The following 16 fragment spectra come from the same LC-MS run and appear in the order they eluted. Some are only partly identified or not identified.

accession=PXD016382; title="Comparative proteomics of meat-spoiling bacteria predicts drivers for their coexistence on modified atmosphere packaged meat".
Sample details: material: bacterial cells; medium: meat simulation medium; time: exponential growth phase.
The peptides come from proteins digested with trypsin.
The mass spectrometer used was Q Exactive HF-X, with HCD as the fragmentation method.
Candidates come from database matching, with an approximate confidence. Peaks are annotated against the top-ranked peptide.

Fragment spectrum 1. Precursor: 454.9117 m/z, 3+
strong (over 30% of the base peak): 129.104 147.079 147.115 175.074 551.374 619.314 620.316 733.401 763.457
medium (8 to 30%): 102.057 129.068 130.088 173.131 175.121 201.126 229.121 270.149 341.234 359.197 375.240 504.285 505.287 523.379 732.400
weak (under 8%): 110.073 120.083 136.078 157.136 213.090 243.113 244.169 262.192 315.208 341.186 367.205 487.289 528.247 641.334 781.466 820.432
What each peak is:
m/z 110.073: H immonium
m/z 130.088: y1-NH3
m/z 147.115: y1
m/z 528.247: y4
m/z 641.334: y5
Sequence: LQHETILDHEK
Match confidence: 0.90
Formula: C59H95N17O20
Calculated mass: 1361.6939 Da
Protein: DAK2 domain-containing protein (RAK27_17205, A0AAW9K3M9)
Location: 320-330
Species: Carnobacterium maltaromaticum

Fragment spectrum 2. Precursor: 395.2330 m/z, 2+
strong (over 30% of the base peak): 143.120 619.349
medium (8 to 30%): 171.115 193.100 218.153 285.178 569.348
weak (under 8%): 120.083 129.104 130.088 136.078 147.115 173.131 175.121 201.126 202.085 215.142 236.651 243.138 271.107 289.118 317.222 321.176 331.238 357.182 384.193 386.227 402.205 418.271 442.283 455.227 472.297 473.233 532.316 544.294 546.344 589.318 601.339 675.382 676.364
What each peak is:
m/z 129.104: y1-H2O
m/z 130.088: y1-NH3
m/z 143.120: a2
m/z 147.115: y1
m/z 171.115: b2
m/z 201.126: y2-NH3
m/z 202.085: int(SN)
m/z 218.153: y2
m/z 271.107: int(SNS-H2O)
m/z 289.118: int(SNS)
m/z 331.238: y3
m/z 386.227: precursor-H2O(2+)
m/z 402.205: int(ISNS)
m/z 418.271: y4
m/z 532.316: y5
m/z 601.339: y6-H2O
m/z 619.349: y6
Sequence: GISNSLAK
Match confidence: 0.99
Formula: C33H60N10O12
Calculated mass: 788.4392 Da
Protein: Threonine--tRNA ligase (thrS, A0AAW9KAG6)
Location: 28-35
Species: Carnobacterium maltaromaticum

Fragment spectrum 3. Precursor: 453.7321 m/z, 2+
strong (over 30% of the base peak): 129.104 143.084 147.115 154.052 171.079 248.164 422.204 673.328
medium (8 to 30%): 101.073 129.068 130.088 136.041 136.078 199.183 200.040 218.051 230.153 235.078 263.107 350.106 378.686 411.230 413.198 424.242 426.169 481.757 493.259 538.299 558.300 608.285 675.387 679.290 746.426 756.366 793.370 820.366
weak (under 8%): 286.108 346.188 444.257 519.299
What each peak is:
m/z 346.188: y3
m/z 493.259: y4
m/z 608.285: y5
m/z 793.370: y7
Sequence: LGQDFGNR
Match confidence: 0.90
Formula: C38H59N13O13
Calculated mass: 905.4355 Da
Protein: Tyrosine-protein phosphatase (RAK27_08220, A0AAW9JYR6)
Location: 213-220
Species: Carnobacterium maltaromaticum

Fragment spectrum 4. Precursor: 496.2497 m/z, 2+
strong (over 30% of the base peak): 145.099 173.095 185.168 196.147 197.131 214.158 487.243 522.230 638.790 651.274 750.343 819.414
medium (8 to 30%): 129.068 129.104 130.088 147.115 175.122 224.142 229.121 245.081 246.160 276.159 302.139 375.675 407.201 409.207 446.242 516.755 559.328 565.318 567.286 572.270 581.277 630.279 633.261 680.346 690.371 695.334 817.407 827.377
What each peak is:
m/z 145.099: a2
m/z 173.095: b2
m/z 175.122: y1
m/z 246.160: y2
m/z 302.139: b3
m/z 446.242: y4
m/z 559.328: y5
m/z 690.371: y6
m/z 819.414: y7
Sequence: TAEMIAEAR
Match confidence: 0.90
Formula: C40H70N12O15S
Calculated mass: 990.4804 Da
Protein: 4-hydroxy-tetrahydrodipicolinate reductase (dapB, A0AAW9JVA2)
Location: 168-176
Species: Carnobacterium maltaromaticum
Likely also present: QIVEDMEK (2+), giving y1 147.115, y2 276.159, y3 407.201, y4 522.230, y5 651.274, y6 750.343

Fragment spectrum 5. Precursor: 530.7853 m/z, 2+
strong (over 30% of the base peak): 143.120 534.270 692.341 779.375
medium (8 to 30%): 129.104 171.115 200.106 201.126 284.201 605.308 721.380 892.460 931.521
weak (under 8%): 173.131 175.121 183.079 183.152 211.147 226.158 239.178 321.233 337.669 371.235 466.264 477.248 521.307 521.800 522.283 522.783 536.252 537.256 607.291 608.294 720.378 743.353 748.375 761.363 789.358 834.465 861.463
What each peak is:
m/z 183.079: b2-NH3
m/z 200.106: b2
m/z 748.375: y6
m/z 861.463: y7
Sequence: AQIAELC(+57.02)QK
Match confidence: 0.90
Formula: C44H77N13O15S
Calculated mass: 1059.5383 Da
Protein: histidine kinase (RAK27_04045, A0AAW9JN28)
Location: 4-12
Species: Carnobacterium maltaromaticum

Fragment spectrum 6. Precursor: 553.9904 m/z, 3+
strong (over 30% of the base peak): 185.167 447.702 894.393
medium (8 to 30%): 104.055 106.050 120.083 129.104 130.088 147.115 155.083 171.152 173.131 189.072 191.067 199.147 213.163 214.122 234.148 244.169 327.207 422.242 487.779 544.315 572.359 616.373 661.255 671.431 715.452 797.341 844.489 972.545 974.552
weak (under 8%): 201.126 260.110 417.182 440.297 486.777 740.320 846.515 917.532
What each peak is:
m/z 171.152: a2
m/z 199.147: b2
m/z 572.359: y5
m/z 671.431: y6
Sequence: VVVTHGNGPQVGNILR
Match confidence: 0.60
Could also be: something else [0.40]

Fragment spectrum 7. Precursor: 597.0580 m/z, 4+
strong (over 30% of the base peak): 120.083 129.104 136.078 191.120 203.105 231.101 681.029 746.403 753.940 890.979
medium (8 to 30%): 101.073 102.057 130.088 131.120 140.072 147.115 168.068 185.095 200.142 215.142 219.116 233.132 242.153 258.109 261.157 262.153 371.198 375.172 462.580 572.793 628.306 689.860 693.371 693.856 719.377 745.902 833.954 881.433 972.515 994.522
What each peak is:
m/z 101.073: Q immonium
m/z 102.057: E immonium
m/z 120.083: F immonium
m/z 129.104: y1-H2O
m/z 130.088: y1-NH3
m/z 136.078: Y immonium
m/z 147.115: y1
m/z 203.105: a2
m/z 231.101: b2
m/z 242.153: int(IQ)
m/z 261.157: y2
m/z 375.172: int(NPY)
m/z 681.029: y17(3+)
m/z 753.940: y13(2+)
m/z 833.954: y14(2+)
m/z 890.979: y15(2+)
m/z 972.515: y16(2+)
Sequence: TENPYNC(+57.02)PHGRPVLIQFTNK
Match confidence: 0.90
Formula: C105H161N31O31S
Calculated mass: 2384.1695 Da

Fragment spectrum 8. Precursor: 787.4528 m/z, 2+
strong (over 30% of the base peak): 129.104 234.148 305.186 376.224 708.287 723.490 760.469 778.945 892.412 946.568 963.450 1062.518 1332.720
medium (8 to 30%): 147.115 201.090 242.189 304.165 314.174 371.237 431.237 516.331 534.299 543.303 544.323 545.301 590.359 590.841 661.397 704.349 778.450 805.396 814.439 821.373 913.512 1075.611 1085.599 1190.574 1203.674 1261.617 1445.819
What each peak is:
m/z 129.104: y1-H2O
m/z 147.115: y1
m/z 234.148: y2
m/z 242.189: b2
m/z 305.186: y3
m/z 371.237: b3
m/z 376.224: y4
m/z 534.299: b10-H2O(2+)
m/z 543.303: b10(2+)
m/z 590.359: y6
m/z 590.841: b11-H2O(2+)
m/z 661.397: y7
m/z 760.469: y8
m/z 778.450: precursor-H2O(2+)
m/z 778.945: precursor-NH3(2+)
m/z 814.439: b7
m/z 913.512: b8
m/z 946.568: y10
m/z 1075.611: y11
m/z 1085.599: b10
m/z 1203.674: y12
m/z 1332.720: y13
Sequence: KLEQESVVATLAASK
Match confidence: 0.99
Formula: C68H120N18O24
Calculated mass: 1572.8723 Da
Protein: NlpC/P60 family protein (RAK27_03750, A0AAW9JR37)
Location: 193-207
Species: Carnobacterium maltaromaticum
Likely also present: EAIAQVAAISSDDER (2+), giving b2 201.090, y2 304.165, b3 314.174, y6 708.287, y7 821.373, y8 892.412, y9 963.450, y10 1062.518, y11 1190.574, y12 1261.617

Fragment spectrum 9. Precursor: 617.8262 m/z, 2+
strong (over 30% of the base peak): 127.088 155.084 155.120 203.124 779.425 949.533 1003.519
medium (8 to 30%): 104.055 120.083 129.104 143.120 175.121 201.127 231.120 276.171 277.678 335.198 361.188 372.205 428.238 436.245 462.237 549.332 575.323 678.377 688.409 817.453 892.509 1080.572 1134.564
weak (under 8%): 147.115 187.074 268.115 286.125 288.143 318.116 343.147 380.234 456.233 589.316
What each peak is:
m/z 104.055: M immonium
m/z 127.088: a2
m/z 129.104: y1-H2O
m/z 147.115: y1
m/z 155.084: b2
m/z 268.115: b3-H2O
m/z 286.125: b3
m/z 335.198: y3
m/z 343.147: b4
m/z 428.238: a5
m/z 436.245: y4
m/z 456.233: b5
m/z 549.332: y5
m/z 589.316: y11(2+)
m/z 678.377: y6
m/z 779.425: y7
m/z 892.509: y8
m/z 949.533: y9
m/z 1080.572: y10
Sequence: GPMGLTELTSTK
Match confidence: 0.90
Formula: C52H91N13O19S
Calculated mass: 1233.6275 Da
Protein: Gamma-glutamyl phosphate reductase (proA, A0AAW9JQR3)
Location: 393-404
Species: Carnobacterium maltaromaticum
Likely also present: VMGEELLTGER (2+), giving y1 175.121, b2 231.120, b3 288.143, y3 361.188, y4 462.237, y5 575.323, y6 688.409, y7 817.453, y9 1003.519, y10 1134.564

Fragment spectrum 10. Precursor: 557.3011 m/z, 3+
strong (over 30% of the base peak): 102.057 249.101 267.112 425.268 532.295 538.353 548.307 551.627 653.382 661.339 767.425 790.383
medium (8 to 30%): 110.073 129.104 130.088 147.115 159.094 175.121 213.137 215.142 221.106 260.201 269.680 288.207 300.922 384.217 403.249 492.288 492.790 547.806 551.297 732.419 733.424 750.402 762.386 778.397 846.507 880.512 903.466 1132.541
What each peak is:
m/z 102.057: E immonium
m/z 110.073: H immonium
m/z 175.121: y1
m/z 213.137: y3(2+)
m/z 269.680: y4(2+)
m/z 288.207: y2
m/z 384.217: y6(2+)
m/z 403.249: b3
m/z 425.268: y3
m/z 532.295: b4
m/z 538.353: y4
m/z 551.297: precursor-H2O(3+)
m/z 551.627: precursor-NH3(3+)
m/z 653.382: y5
m/z 661.339: b5
m/z 750.402: y6-NH3
m/z 762.386: a6
m/z 767.425: y6
m/z 790.383: b6
m/z 880.512: y7
m/z 903.466: b7
m/z 1132.541: b9
Sequence: RVFEEELNDLHLR
Match confidence: 0.99
Formula: C73H116N22O23
Calculated mass: 1668.8584 Da

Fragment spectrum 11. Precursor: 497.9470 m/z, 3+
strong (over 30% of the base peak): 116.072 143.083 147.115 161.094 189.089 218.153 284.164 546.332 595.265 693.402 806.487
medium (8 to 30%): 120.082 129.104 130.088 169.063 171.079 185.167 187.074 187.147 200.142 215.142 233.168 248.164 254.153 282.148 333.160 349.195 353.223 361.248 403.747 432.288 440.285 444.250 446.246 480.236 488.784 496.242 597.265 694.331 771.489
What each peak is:
m/z 129.104: y1-H2O
m/z 130.088: y1-NH3
m/z 147.115: y1
m/z 215.142: a2
m/z 218.153: y2
m/z 444.250: y4
Sequence: IEEELHALIPEAK
Match confidence: 0.90
Formula: C67H110N16O22
Calculated mass: 1490.7981 Da
Protein: Replication restart protein PriA (priA, A0AAW9K0J3)
Location: 568-580
Species: Carnobacterium maltaromaticum

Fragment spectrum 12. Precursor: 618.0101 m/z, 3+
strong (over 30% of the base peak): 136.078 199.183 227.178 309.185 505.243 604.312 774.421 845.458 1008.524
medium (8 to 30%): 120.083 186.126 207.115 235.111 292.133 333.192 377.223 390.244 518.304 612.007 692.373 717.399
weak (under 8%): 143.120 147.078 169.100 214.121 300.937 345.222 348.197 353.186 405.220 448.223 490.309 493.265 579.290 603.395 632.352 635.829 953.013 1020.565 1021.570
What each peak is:
m/z 353.186: b3-NH3
m/z 493.265: y9(2+)
m/z 579.290: y11(2+)
m/z 612.007: precursor-H2O(3+)
m/z 635.829: y12(2+)
m/z 692.373: y13(2+)
m/z 1020.565: b10-NH3
m/z 1021.570: b10-NH3 isotope
Sequence: QQLVLIGDLGDRGENPK
Match confidence: 0.75
Could also be: something else [0.25]

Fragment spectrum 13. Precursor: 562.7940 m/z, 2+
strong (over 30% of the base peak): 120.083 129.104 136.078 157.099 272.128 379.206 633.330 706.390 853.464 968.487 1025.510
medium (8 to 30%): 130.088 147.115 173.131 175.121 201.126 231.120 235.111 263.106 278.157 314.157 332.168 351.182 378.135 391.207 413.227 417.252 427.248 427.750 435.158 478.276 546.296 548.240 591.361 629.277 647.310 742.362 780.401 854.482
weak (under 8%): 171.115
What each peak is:
m/z 120.083: F immonium
m/z 129.104: a2
m/z 130.088: y1-NH3
m/z 147.115: y1
m/z 157.099: b2
m/z 173.131: int(VT-CO)
m/z 201.126: int(VT)
m/z 235.111: int(DF-CO)
m/z 263.106: int(DF)
m/z 272.128: b3
m/z 278.157: y2
m/z 314.157: int(VTM-H2O)
m/z 332.168: int(VTM)
m/z 378.135: int(DFD)
m/z 379.206: y3
m/z 435.158: int(GDFD)
m/z 478.276: y4
m/z 591.361: y5
m/z 647.310: b6
m/z 706.390: y6
m/z 853.464: y7
m/z 968.487: y8
m/z 1025.510: y9
Sequence: VGDFDLVTMK
Match confidence: 0.99
Formula: C50H81N11O16S
Calculated mass: 1123.5583 Da

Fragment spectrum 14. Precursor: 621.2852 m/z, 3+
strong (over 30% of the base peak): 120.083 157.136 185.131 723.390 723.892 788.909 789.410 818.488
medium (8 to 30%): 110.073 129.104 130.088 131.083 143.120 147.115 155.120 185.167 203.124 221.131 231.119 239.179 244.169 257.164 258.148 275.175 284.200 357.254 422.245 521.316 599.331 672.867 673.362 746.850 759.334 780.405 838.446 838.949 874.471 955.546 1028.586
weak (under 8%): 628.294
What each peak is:
m/z 110.073: H immonium
m/z 120.083: F immonium
m/z 130.088: y1-NH3
m/z 131.083: a2
m/z 147.115: y1
m/z 244.169: y2
m/z 357.254: y3
Sequence: GTFM(+15.99)M(+15.99)VFDHYEDLPK
Match confidence: 0.60
Could also be: something else [0.40]

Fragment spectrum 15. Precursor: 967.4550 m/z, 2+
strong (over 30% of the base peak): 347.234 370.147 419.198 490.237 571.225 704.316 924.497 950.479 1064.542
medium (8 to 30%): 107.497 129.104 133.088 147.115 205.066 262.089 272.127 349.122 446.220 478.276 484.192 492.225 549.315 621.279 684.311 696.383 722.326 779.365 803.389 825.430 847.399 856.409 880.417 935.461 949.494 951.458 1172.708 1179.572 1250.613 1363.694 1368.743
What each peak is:
m/z 349.122: int(SNM(+15.99))
m/z 370.147: y3
m/z 484.192: y4
m/z 571.225: y5
m/z 684.311: y6
m/z 779.365: b7
m/z 847.399: b16-H2O(2+)
m/z 856.409: b16(2+)
m/z 880.417: b8
m/z 935.461: precursor-CH4SO(2+)
m/z 951.458: b9
m/z 1064.542: b10
m/z 1179.572: b11
m/z 1250.613: b12
m/z 1363.694: b13
Sequence: KTSETTMTAIDALSNM(+15.99)GF
Match confidence: 0.90
Formula: C80H132N20O31S2
Calculated mass: 1932.8809 Da
Protein: Phage protein (RAK27_09470, A0AAW9K646)
Location: 72-89
Species: Carnobacterium maltaromaticum

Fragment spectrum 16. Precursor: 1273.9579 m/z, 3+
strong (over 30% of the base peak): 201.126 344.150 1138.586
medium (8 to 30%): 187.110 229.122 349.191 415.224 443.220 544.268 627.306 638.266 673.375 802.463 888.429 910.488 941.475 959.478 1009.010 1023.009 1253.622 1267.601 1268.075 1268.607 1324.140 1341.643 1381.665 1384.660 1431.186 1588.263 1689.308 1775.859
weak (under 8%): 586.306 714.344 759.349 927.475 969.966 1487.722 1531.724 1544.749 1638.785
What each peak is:
m/z 201.126: a2
m/z 229.122: b2
m/z 344.150: b3
m/z 415.224: a4
m/z 443.220: b4
m/z 544.268: b5
m/z 586.306: y4
m/z 627.306: y10(2+)
m/z 714.344: b7-H2O
m/z 888.429: y14(2+)
m/z 910.488: y7
m/z 941.475: b17(2+)
m/z 959.478: b9
m/z 969.966: y15(2+)
m/z 1023.009: b18(2+)
m/z 1138.586: y9
m/z 1253.622: y10
m/z 1267.601: y20(2+)
m/z 1324.140: y21(2+)
m/z 1341.643: b23(2+)
m/z 1381.665: y22(2+)
m/z 1384.660: y11
m/z 1431.186: y23(2+)
m/z 1487.722: b14
m/z 1531.724: y12
m/z 1544.749: y25(2+)
m/z 1588.263: y26(2+)
m/z 1638.785: y27(2+)
m/z 1689.308: y28(2+)
m/z 1775.859: y14
Sequence: DIDVTTSNLVDISNKEHYPFFMDPMPNLYFTR
Match confidence: 0.99
Formula: C173H255N41O53S2
Calculated mass: 3818.7960 Da
Protein: Arginine deiminase (arcA, A0AAW9JM70)
Location: 129-160
Species: Carnobacterium maltaromaticum